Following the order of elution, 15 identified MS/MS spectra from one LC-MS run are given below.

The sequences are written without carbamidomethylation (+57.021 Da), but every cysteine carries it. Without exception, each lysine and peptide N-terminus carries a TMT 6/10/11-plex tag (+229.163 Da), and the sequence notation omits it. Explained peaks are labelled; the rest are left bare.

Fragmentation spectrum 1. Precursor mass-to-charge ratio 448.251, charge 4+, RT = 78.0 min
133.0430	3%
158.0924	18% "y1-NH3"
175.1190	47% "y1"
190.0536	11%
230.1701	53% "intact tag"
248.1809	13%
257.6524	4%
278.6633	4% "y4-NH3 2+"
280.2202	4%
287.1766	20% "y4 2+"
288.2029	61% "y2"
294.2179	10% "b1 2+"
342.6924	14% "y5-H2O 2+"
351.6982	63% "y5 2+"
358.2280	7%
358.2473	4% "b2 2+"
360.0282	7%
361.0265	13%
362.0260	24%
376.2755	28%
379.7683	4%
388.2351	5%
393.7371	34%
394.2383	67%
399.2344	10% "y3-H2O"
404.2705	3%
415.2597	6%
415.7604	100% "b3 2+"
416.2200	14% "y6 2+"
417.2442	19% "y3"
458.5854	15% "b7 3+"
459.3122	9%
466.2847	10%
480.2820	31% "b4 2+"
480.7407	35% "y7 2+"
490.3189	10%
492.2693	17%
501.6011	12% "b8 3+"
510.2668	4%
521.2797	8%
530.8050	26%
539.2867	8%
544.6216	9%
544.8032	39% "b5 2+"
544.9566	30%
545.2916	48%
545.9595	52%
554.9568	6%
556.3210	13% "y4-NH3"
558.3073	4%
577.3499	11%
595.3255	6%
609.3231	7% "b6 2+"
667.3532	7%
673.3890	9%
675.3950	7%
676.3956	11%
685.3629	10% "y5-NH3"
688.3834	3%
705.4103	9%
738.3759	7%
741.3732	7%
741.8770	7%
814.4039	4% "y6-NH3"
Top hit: KQDEEERELR
Reliability: 99%
Formula: C69[13C]8H130N20[15N]2O26
Residues whose order the peaks leave open: none

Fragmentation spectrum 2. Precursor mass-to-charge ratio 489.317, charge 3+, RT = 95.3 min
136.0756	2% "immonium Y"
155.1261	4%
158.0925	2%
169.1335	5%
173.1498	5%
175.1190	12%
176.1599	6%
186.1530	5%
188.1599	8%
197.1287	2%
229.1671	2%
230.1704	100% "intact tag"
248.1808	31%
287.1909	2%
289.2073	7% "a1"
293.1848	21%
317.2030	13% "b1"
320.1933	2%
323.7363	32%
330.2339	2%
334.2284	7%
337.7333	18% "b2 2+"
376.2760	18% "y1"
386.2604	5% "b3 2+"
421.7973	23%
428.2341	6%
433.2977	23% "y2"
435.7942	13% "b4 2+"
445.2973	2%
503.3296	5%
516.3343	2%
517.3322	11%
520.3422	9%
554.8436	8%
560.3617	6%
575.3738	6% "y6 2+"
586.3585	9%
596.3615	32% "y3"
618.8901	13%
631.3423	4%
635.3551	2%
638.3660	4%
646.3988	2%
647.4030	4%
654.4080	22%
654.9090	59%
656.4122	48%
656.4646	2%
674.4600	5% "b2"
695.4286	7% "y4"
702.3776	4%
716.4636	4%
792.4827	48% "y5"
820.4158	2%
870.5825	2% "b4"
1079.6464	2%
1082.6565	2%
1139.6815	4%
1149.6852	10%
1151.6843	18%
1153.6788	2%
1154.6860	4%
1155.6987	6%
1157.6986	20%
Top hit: SKPVYGK
Reliability: 99%
Formula: C60[13C]12H119N12[15N]3O16
Residues whose order the peaks leave open: none

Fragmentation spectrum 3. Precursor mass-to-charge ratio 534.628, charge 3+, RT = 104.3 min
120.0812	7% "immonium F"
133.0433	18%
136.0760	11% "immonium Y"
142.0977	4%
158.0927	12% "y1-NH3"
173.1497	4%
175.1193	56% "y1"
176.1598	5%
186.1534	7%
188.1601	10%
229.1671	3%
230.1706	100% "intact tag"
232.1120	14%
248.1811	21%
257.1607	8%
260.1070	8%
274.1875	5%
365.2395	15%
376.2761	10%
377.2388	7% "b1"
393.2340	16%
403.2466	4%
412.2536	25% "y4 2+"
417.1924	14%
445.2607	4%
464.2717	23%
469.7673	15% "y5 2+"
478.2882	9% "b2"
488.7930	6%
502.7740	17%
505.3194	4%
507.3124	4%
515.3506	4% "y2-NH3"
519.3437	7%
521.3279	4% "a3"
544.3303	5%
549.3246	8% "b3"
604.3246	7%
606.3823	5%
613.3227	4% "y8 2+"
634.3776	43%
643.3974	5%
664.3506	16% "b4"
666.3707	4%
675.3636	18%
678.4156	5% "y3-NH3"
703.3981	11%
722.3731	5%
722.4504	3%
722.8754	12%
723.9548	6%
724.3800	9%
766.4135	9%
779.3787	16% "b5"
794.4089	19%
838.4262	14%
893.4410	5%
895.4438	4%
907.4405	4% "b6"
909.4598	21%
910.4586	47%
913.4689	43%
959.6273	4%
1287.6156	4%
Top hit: FTADDQYKR
Reliability: 99%
Formula: C66[13C]8H114N16[15N]2O21
Residues whose order the peaks leave open: Y7-K8

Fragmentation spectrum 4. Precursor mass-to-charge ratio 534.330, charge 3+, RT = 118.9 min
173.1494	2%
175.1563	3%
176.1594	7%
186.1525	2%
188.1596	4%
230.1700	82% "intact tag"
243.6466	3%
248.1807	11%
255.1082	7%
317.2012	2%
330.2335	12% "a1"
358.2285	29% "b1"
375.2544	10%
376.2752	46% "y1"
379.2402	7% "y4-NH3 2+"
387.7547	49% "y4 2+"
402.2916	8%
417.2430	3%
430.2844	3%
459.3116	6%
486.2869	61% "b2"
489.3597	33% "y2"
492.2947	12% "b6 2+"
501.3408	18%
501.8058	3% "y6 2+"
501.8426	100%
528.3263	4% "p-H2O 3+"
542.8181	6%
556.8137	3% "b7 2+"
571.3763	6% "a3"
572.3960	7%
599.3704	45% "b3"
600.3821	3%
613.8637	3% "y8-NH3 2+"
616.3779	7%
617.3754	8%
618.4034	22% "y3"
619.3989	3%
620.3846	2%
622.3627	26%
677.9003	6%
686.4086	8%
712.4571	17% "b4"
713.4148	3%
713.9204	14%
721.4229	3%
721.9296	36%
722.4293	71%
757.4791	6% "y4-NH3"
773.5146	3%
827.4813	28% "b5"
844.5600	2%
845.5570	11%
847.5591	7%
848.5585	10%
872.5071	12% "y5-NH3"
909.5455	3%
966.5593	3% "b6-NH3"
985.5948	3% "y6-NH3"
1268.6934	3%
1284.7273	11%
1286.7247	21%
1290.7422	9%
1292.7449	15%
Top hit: QQLLDRELK
Reliability: 99%
Formula: C65[13C]8H127N17[15N]2O20
Residues whose order the peaks leave open: none

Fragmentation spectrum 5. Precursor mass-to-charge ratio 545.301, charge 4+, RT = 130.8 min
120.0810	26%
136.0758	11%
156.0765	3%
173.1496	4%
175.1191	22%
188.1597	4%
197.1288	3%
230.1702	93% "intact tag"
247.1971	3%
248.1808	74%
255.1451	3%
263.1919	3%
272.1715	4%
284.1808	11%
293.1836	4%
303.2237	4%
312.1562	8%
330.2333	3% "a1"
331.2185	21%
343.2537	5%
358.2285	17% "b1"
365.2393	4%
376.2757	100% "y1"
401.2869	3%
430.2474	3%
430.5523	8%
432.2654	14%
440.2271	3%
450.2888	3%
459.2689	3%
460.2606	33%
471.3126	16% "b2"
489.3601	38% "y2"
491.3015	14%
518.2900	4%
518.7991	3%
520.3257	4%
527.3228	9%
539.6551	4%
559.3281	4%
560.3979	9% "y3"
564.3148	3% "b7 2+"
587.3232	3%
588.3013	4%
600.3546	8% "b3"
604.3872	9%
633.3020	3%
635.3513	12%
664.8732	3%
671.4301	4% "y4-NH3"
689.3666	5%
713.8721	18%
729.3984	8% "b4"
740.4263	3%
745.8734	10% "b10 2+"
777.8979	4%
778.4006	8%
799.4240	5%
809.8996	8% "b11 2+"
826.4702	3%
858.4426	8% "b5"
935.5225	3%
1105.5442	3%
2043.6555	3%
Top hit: QLEEELRTM(ox)DQALK
Reliability: 99%
Formula: C87[13C]8H162N22[15N]2O31S
Residues whose order the peaks leave open: L6-R7, T8-D10

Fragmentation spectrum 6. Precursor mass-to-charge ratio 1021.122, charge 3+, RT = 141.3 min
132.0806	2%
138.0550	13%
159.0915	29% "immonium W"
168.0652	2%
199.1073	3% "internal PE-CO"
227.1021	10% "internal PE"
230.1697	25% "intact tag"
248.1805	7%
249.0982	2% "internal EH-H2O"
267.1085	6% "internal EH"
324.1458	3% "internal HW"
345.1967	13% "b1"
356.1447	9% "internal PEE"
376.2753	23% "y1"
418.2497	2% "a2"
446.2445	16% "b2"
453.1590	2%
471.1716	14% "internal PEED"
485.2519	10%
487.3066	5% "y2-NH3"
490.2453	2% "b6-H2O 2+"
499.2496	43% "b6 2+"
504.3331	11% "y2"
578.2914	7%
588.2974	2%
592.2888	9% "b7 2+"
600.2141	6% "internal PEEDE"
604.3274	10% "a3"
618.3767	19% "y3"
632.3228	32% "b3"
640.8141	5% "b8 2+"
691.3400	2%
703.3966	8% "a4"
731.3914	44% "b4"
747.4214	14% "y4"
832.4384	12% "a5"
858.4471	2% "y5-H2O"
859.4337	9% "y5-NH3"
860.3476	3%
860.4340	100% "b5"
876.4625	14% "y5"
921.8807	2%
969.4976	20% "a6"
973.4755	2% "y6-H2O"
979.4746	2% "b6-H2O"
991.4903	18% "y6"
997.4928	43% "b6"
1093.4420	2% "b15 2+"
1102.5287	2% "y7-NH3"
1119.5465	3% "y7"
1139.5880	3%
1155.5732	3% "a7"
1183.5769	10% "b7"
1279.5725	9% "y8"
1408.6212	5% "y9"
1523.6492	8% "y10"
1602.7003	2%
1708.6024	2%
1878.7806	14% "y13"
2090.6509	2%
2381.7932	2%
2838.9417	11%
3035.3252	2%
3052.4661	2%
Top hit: DTWVEHWPEEDECQDEENQK
Reliability: 99%
Formula: C125[13C]8H191N31[15N]2O48S
Residues whose order the peaks leave open: none

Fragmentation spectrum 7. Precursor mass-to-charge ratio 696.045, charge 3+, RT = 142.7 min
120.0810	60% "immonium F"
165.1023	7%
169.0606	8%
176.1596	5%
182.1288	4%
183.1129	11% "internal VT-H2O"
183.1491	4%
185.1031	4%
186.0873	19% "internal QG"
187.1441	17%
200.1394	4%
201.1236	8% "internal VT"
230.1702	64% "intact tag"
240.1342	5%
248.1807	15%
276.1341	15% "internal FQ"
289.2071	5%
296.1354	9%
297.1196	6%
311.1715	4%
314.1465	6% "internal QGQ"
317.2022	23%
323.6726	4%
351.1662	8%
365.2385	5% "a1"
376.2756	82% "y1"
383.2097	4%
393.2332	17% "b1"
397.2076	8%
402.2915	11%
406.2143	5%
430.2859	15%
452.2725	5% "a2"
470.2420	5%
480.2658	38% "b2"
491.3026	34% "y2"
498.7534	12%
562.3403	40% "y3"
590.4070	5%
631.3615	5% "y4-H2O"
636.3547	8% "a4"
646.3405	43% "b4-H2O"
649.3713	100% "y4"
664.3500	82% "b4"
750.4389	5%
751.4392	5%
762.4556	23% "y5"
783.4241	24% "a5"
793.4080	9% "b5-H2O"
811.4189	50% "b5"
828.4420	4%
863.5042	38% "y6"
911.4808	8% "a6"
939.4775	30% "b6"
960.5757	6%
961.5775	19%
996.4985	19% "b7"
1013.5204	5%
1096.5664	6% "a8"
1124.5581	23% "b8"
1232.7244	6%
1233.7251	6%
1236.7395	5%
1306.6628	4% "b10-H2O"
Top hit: YSPSFQGQVTISADK
Reliability: 99%
Formula: C88[13C]8H150N20[15N]2O29
Residues whose order the peaks leave open: P3-S4

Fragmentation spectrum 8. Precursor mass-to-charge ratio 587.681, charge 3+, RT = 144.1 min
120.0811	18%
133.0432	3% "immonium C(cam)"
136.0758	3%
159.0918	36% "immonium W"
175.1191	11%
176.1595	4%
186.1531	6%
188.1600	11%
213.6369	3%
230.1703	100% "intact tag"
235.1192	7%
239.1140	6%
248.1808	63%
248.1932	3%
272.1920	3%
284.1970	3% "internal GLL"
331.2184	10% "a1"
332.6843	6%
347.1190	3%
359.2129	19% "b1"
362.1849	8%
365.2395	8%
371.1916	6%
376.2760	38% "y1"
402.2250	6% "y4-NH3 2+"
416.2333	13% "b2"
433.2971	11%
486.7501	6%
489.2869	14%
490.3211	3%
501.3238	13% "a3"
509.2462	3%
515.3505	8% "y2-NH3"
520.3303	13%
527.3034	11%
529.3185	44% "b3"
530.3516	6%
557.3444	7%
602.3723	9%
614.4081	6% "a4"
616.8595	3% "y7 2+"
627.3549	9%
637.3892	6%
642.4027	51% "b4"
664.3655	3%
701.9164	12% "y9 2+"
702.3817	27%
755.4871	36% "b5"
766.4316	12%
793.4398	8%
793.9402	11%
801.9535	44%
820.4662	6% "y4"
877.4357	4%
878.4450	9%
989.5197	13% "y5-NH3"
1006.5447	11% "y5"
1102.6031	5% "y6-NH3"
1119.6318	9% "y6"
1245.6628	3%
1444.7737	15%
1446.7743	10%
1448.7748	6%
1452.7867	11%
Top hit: EGLLLWCQRK
Reliability: 99%
Formula: C74[13C]8H135N19[15N]2O19S
Residues whose order the peaks leave open: C7-R9

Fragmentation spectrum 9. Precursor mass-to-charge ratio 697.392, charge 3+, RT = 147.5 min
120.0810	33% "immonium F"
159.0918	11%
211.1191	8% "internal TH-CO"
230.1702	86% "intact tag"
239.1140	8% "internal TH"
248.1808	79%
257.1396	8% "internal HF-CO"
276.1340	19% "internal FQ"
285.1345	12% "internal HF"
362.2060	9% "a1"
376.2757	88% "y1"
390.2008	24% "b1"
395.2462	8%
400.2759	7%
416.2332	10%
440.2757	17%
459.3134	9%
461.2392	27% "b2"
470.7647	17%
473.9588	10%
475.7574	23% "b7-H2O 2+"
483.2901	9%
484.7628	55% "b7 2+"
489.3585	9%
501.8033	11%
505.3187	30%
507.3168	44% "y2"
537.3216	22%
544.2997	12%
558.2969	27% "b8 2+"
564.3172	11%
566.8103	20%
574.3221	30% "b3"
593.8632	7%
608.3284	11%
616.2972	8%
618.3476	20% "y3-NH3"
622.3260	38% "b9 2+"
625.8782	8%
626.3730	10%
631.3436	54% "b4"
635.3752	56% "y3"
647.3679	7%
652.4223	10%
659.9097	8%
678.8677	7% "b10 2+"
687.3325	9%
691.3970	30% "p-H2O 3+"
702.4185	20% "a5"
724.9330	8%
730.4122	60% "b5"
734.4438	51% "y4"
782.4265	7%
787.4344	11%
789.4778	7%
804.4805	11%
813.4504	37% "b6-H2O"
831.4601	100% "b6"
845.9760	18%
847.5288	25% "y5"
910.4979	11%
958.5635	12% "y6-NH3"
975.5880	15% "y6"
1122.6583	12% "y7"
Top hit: CAIGVTHFQLVQMK
Reliability: 99%
Formula: C88[13C]8H158N22[15N]2O23S2
Residues whose order the peaks leave open: none

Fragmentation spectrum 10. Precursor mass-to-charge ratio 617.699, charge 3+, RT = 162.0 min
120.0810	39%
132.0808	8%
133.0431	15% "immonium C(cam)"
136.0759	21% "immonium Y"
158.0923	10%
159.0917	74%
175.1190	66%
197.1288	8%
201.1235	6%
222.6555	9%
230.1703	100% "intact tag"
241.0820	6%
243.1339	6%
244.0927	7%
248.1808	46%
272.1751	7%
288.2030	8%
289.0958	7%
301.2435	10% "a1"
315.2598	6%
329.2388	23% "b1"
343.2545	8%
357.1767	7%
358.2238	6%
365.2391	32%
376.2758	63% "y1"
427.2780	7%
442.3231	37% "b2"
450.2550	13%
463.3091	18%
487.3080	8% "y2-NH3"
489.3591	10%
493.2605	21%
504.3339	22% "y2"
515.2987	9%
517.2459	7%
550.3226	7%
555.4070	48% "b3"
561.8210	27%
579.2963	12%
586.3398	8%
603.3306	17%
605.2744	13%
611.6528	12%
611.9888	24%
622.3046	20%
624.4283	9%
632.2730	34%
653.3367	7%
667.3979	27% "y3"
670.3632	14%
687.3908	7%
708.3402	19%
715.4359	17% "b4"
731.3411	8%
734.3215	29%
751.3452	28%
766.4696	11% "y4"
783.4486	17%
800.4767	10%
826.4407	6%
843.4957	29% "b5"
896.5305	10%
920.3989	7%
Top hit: VILCQLEVYQK
Reliability: 99%
Formula: C79[13C]8H145N17[15N]2O22S
Residues whose order the peaks leave open: L6-E7

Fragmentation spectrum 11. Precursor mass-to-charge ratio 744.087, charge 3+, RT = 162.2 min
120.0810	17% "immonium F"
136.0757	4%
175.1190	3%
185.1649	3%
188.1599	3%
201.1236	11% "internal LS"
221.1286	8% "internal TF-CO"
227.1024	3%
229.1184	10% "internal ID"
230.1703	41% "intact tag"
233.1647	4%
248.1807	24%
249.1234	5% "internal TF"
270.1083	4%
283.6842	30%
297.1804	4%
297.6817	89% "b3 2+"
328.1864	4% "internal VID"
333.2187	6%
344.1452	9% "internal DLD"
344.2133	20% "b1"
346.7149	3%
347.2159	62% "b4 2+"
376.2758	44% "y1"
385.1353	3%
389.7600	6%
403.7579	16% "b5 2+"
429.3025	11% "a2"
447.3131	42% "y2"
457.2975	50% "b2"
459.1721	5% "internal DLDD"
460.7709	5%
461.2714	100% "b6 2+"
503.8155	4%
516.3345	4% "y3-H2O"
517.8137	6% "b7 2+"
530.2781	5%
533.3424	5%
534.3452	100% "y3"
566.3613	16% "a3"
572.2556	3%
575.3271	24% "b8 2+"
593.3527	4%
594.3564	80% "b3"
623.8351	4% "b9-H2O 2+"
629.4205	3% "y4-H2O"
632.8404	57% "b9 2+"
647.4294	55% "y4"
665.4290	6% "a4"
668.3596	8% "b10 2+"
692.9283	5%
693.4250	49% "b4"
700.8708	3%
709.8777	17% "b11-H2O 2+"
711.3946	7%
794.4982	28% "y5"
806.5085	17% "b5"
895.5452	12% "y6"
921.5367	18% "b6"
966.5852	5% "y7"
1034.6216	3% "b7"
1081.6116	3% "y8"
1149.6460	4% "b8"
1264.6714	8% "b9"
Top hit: NLHVIDLDDATFLSAK
Reliability: 99%
Formula: C95[13C]8H166N22[15N]2O30
Residues whose order the peaks leave open: none

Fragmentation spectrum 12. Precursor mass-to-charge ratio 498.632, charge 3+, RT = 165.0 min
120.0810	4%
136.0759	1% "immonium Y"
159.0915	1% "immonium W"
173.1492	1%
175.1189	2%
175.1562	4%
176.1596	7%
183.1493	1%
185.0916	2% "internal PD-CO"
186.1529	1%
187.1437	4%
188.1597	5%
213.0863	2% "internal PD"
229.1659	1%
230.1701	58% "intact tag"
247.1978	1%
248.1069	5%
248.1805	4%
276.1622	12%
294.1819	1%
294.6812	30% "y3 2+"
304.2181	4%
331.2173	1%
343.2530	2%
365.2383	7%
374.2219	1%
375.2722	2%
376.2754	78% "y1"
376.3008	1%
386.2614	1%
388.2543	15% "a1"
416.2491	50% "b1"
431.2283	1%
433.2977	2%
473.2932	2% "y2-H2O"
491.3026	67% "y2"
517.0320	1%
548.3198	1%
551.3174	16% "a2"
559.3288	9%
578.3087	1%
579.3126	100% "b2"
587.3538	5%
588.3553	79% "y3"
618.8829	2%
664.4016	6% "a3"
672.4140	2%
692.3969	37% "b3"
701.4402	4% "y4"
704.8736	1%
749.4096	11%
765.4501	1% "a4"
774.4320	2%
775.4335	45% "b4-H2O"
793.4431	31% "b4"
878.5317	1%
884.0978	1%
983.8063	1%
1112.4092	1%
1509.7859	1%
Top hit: WYITLPDK
Reliability: 99%
Formula: C67[13C]8H114N12[15N]2O17
Residues whose order the peaks leave open: none

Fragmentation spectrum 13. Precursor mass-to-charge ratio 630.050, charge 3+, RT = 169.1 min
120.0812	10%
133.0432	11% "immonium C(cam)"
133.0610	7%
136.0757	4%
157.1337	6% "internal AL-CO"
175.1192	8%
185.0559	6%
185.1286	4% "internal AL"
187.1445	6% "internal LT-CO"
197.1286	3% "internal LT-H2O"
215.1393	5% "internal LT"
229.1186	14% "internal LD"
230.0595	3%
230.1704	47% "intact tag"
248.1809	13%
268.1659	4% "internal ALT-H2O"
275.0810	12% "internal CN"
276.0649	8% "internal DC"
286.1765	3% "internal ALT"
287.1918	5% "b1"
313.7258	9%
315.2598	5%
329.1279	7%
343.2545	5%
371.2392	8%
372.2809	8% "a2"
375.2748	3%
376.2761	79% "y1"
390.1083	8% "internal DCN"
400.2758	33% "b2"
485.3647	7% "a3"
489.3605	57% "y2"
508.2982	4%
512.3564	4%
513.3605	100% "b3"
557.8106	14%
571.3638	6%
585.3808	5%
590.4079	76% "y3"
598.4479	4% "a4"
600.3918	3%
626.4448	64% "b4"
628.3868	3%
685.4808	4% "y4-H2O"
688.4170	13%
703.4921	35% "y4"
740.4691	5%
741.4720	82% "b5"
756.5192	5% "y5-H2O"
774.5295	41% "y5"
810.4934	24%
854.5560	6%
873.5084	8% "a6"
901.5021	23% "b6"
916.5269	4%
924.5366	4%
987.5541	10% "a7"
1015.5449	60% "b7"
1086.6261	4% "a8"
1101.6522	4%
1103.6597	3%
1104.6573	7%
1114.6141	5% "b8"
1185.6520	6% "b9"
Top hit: GLLLDCNVALTLK
Reliability: 99%
Formula: C79[13C]8H152N18[15N]2O23S
Residues whose order the peaks leave open: none
Likely interfering peptide: IIDGLLVMR [z=2] - 175.1192 [y1], 571.3638 [b3], 628.3868 [b4], 688.4170 [y6], 854.5560 [b6], 916.5269 [y8]

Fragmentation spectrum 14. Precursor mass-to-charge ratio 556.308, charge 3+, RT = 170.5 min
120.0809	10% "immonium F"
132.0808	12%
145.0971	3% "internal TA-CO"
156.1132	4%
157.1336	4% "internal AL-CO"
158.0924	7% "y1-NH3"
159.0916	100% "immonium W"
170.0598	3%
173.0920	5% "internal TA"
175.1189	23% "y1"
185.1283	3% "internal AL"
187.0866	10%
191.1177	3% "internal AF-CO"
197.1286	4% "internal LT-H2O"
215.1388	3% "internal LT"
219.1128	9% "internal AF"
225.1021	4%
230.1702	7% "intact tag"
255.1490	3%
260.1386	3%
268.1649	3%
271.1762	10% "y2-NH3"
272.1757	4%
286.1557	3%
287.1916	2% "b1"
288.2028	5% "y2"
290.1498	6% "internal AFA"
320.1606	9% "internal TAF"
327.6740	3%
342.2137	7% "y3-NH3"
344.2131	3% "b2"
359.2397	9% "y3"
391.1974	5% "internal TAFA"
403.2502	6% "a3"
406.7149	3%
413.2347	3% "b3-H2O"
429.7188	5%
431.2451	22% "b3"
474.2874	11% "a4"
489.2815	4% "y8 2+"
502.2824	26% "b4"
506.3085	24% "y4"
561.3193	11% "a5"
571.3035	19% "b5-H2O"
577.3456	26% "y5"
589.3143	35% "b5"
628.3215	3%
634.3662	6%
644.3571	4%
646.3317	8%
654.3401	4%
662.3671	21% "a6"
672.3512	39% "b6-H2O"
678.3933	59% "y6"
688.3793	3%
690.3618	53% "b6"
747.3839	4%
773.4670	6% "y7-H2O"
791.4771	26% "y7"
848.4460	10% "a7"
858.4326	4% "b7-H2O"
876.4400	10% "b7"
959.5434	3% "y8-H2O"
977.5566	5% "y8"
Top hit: GGSASTWLTAFALR
Reliability: 99%
Formula: C73[13C]4H120N19[15N]O21
Residues whose order the peaks leave open: none

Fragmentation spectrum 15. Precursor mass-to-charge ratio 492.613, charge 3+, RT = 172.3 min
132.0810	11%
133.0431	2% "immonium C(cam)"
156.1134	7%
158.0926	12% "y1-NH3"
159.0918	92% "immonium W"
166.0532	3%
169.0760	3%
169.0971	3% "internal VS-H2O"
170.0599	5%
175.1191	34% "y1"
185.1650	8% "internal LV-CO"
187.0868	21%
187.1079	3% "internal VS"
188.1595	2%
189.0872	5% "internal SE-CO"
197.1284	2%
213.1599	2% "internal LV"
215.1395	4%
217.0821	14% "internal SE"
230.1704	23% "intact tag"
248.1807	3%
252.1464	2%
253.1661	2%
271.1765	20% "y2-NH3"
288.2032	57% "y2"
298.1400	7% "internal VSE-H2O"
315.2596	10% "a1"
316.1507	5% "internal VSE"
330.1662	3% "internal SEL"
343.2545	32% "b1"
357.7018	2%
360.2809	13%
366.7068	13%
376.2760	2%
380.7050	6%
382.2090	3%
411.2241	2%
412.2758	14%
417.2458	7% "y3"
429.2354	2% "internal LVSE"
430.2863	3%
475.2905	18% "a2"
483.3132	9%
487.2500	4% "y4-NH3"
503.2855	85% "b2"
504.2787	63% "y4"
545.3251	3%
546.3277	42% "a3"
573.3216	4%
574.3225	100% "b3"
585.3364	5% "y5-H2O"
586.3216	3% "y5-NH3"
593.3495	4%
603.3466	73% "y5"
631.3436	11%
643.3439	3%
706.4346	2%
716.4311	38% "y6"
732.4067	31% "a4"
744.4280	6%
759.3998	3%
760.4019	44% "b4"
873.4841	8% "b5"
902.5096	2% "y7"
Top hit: LCAWLVSELR
Reliability: 99%
Formula: C64[13C]4H111N16[15N]O17S
Residues whose order the peaks leave open: none

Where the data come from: The sample analysed here came from Homo sapiens. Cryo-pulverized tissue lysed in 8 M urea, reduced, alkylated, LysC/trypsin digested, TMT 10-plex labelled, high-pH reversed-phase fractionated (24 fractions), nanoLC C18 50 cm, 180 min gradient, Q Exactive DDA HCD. Sample conditions: material: lung tissue; clinical group: never-smoker lung adenocarcinoma without EGFR or ALK alteration; extract: tryptic peptides, high-pH reversed-phase fraction, global proteome; fraction: 23. Digestion of the proteins employed trypsin. Fragmentation by HCD; spectra measured on Q Exactive.